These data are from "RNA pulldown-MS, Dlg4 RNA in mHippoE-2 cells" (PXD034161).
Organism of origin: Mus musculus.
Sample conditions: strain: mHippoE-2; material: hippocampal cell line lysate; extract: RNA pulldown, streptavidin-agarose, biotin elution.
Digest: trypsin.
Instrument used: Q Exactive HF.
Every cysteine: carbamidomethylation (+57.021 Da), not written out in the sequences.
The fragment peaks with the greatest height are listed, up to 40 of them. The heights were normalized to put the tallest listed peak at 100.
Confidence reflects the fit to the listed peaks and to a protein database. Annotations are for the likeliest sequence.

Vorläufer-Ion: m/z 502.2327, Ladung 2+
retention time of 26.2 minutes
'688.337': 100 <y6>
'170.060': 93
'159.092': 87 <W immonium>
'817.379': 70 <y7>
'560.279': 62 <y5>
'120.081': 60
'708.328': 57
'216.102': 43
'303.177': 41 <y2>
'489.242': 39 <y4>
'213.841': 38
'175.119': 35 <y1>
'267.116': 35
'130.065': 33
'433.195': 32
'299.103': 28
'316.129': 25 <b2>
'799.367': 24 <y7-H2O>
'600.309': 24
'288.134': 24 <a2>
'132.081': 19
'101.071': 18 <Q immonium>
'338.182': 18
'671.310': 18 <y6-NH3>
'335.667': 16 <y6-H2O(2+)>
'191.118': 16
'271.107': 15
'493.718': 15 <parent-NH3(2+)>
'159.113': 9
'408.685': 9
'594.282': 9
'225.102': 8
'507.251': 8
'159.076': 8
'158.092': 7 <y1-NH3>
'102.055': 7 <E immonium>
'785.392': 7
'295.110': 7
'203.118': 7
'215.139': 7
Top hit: WEQAGEQR, 99%
Theoretical neutral mass: 1002.4519 Da
Mass error: -1.1 ppm
Backbone bonds with an ion: 6 of 7
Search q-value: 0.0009
Species: Mus musculus